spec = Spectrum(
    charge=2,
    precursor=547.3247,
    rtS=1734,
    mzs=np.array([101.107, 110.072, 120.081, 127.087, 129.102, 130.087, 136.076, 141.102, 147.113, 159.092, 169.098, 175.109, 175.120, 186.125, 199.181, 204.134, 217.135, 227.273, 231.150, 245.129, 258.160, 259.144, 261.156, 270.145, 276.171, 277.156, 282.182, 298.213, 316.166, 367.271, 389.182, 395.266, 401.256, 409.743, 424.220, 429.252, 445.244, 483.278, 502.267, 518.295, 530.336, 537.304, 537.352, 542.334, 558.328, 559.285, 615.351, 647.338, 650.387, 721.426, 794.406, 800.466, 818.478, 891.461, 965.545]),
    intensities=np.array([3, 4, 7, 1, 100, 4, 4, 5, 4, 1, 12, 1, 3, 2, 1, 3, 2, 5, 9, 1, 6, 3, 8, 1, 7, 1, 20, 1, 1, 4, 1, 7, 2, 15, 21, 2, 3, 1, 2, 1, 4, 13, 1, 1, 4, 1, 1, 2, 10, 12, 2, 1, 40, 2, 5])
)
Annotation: a1 101.11; F immonium 120.08; y1-H2O 129.10; y1-NH3 130.09; Y immonium 136.08; internal PA-CO 141.10; y1 147.11; internal PA 169.10; y2-H2O 186.13; y2 204.13; internal FP-CO 217.14; internal FP 245.13; b2-H2O 258.16; b2-NH3 259.14; y3 261.16; b2 276.17; internal IY 277.16; internal PAI 282.18; internal AII 298.21; internal FPA 316.17; internal PAII 395.27; y8(2+) 409.74; y4 424.22; internal FPAI 429.25; y9(2+) 483.28; y5 537.30; internal PAIIY 558.33; internal PAIIYG 615.35; y6 650.39; y7 721.43; y8 818.48; y9 965.55
Rank 1: KFPAIIYGGK, probability 99%
Modified residues: none; Mass error: +1.5 ppm; Explained intensity: 86%; Backbone bonds with an ion: 9 of 9; Cleavage: one end was not made by the enzyme; Stretches of unproven order: none

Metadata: Protein cleavage by trypsin. Fragmentation mode: HCD.